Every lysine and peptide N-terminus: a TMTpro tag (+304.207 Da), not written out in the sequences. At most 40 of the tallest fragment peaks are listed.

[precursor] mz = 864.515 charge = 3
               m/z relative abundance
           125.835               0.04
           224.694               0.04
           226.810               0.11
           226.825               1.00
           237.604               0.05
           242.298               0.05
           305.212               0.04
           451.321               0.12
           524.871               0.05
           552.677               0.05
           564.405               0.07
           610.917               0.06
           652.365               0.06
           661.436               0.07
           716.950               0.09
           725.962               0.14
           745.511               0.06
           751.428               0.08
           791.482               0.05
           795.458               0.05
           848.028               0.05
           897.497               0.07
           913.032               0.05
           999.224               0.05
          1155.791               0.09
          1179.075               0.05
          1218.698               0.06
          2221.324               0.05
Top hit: KVVITATQ(deam)MLDSMIK (prob. 0.99)
Mods: deamidation on Q8 | Matched intensity: 28% | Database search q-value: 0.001 | Order not fixed by the main ion series: K1-I4, T5-A6, D11-M13
What each peak is:
| m/z | ion |
|---|---|
| 451.321 | y1 |
| 524.871 | b4++ |
| 564.405 | y2 |
| 610.917 | b6++ |
| 661.436 | b7++ |
| 716.950 | b8-H2O++ |
| 725.962 | b8++ |
| 791.482 | b9++ |
| 848.028 | b10++ |
| 897.497 | y5 |

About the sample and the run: Cleaved with trypsin. MS used: Orbitrap Fusion Lumos.